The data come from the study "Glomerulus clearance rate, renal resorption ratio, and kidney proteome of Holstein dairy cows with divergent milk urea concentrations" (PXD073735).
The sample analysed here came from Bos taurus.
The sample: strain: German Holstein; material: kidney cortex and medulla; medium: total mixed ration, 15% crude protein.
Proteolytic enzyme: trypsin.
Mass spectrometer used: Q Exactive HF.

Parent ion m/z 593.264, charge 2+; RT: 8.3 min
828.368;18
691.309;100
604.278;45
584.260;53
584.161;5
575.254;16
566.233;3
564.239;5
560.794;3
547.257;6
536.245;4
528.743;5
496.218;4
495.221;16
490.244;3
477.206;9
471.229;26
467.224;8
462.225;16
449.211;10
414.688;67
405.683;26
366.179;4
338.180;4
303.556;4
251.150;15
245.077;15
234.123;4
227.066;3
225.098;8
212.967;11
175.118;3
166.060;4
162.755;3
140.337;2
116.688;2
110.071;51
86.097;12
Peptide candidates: {"EDIHSGGGGGGSR": "99%"}
Calculated monoisotopic mass: 1184.5170 Da; Matched intensity: 87%; Bond coverage: 7 of 12; Precursor neutral mass: 1184.513 Da; Order not fixed by the main ion series: G7-S12
Fragment ions:
- 175.118: y1
- 547.257: y7
- 604.278: y8
- 691.309: y9
- 828.368: y10
- 414.688: y10++
- 471.229: y11++
- 528.743: y12++
- 245.077: b2
- 495.221: b4
- 405.683: y10-H2O++
- 462.225: y11-H2O++
- 227.066: b2-H2O
- 477.206: b4-H2O
- 564.239: b5-H2O
- 467.224: a4
- 584.260: precursor-H2O++
- 225.098: internal-HS
- 251.150: internal-IH
- 338.180: internal-IHS
- 366.179: internal-DIH
- 86.097: imm L/I
- 110.071: imm H